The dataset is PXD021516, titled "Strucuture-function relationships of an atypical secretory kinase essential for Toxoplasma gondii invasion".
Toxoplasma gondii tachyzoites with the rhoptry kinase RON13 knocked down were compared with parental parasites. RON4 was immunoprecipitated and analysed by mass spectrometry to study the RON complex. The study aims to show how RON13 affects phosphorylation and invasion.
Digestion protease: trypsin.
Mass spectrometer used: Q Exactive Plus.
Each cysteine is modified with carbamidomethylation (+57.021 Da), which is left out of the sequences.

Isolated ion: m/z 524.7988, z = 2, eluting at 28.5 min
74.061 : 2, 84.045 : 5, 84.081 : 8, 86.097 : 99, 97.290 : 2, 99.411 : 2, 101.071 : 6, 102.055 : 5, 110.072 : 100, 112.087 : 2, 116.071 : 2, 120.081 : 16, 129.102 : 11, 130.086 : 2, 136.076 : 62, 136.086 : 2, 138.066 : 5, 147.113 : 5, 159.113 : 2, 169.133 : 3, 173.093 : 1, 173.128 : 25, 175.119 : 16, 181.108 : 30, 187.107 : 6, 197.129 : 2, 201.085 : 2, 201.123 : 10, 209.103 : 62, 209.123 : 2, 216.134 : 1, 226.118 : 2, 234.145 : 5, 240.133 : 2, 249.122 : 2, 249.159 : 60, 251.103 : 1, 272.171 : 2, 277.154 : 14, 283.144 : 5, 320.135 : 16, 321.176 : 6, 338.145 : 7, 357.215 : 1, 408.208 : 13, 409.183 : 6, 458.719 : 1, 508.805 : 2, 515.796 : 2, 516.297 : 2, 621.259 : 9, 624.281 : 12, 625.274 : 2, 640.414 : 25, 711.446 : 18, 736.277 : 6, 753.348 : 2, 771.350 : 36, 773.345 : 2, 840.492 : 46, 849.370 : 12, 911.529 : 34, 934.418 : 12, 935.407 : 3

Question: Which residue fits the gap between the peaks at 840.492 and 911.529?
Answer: A gap of 71.037 fits alanine (A), residue mass 71.037.

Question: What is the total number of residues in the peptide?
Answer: 10 amino acid residues.

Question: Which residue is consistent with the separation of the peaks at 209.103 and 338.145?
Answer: The gap comes to 129.042. The residue that fits is glutamate (E), residue mass 129.043.

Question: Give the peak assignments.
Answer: {"immonium E-H2O": 84.045, "immonium L/I": 86.097, "immonium E": 102.055, "immonium H": 110.072, "immonium R-NH3": 112.087, "AE-CO internal": 173.093, "y1": 175.119, "a2": 181.108, "AE internal": 201.085, "b2": 209.103, "APA internal": 240.133, "b3-H2O": 320.135, "b3": 338.145, "b4": 409.183, "precursor-H2O++": 515.796, "precursor-H2O++ M+1": 516.297, "y6": 640.414, "y7": 711.446, "y8": 840.492, "y9": 911.529}

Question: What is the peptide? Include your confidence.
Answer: HAEAPAALLR
Confidence: firm, 99%
Not ruled out: none in contention

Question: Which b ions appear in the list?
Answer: b2, b3 and b4.